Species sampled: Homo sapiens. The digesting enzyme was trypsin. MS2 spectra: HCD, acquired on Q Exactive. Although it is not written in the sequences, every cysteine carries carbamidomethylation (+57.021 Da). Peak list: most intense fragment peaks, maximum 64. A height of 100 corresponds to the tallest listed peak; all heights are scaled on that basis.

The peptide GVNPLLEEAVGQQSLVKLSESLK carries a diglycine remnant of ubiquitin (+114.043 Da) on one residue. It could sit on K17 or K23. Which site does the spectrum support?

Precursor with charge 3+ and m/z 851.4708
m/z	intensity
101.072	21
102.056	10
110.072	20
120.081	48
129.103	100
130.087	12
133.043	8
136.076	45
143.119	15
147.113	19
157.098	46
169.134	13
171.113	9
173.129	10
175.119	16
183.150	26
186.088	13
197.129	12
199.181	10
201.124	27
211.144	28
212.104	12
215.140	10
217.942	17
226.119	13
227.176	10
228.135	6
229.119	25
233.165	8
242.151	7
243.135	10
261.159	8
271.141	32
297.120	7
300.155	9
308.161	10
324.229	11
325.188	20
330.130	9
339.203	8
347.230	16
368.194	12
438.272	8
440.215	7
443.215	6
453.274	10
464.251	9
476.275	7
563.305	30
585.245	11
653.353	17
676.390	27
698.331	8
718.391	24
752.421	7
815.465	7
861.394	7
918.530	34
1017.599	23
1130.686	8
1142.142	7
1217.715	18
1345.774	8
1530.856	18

ion(s): y1 at 147.113, y5 at 563.305 and y6 at 676.390 | fits: K17 | does not fit: K23. K17 is the modified position, so the peptide reads GVNPLLEEAVGQQSLVK[GG]LSESLK.

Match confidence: confident
Interpreted peaks: immonium Q at 101.07, immonium E at 102.06, a2 at 129.10, y1-NH3 at 130.09, y1 at 147.11, b2 at 157.10, internal AVG at 228.14, b3 at 271.14, internal EAV at 300.16, internal PLL at 324.23, internal NPL at 325.19, internal EEA at 330.13, y3 at 347.23, b4 at 368.19, internal NPLL at 438.27, internal LEEA at 443.22, internal PLLE at 453.27, b5-NH3 at 464.25, y4 at 476.28, y5 at 563.31, internal PLLEEA at 653.35, y6 at 676.39, y14²⁺ at 815.47, y7 at 918.53, y8 at 1017.60, y9 at 1130.69, y10 at 1217.72, y11 at 1345.77, y13 at 1530.86